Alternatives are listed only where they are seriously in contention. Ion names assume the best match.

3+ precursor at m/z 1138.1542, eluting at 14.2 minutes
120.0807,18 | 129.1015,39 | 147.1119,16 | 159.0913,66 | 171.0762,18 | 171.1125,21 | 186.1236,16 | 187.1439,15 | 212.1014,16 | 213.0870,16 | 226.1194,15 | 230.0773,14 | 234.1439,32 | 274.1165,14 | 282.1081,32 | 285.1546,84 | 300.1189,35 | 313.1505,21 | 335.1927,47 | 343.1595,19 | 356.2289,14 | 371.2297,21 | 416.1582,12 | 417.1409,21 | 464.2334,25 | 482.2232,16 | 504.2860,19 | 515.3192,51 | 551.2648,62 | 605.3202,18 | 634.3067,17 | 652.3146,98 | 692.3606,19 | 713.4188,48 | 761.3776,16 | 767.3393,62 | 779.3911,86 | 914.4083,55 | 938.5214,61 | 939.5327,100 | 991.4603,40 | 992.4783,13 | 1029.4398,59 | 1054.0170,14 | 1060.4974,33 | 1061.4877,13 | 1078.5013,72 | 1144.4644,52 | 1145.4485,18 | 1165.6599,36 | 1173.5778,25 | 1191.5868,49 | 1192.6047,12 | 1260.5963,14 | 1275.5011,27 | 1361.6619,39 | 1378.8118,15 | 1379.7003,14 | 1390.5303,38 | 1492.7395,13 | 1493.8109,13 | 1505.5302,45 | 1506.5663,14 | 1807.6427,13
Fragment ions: 147.11 is y1 +K; 234.14 is y2 +S; 335.19 is y3 +T; 464.23 is y4 +E; 551.26 is y5 +S; 652.31 is y6 +T; 767.34 is y7 +D; 914.41 is y8 +F; 1029.44 is y9 +D; 1144.46 is y10 +D; 1275.50 is y11 +M; 1390.53 is y12 +D; 371.23 is b3 +KLE; 605.32 is b5 +FS; 692.36 is b6 +S; 779.39 is b7 +S; 991.46 is b9 +PD; 1078.50 is b10 +S; 1191.59 is b11 +L; 1492.74 is b14 +STI; 129.10 is y1-H2O; 634.31 is y6-H2O; 761.38 is b7-H2O; 1060.50 is b10-H2O; 1061.49 is b10-NH3; 1173.58 is b11-H2O; 1260.60 is b12-H2O; 1361.66 is b13-H2O; 213.09 is internal PD; 230.08 is internal ND; 282.11 is internal SPD-H2O; 300.12 is internal SPD; 343.16 is internal IND; 416.16 is internal NDW; 417.14 is internal DWD; 120.08 is imm(F); 159.09 is imm(W)
Plausible peptides:
#1 KLEFSSSPDSLSTINDWDDMDDFDTSETSK (confidence 0.99)
Modified residues: none
Chemical formula: C144H214N34O60S
Mass error: -1.5 ppm
Backbone bonds with an ion: 20 of 29
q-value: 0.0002
Observed mass: 3411.441 Da

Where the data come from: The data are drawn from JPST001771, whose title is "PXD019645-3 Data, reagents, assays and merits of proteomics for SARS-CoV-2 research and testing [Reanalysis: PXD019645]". Recorded for this sample: material: cells. Peptides were generated by digestion with trypsin. Data acquired on Orbitrap Fusion Lumos.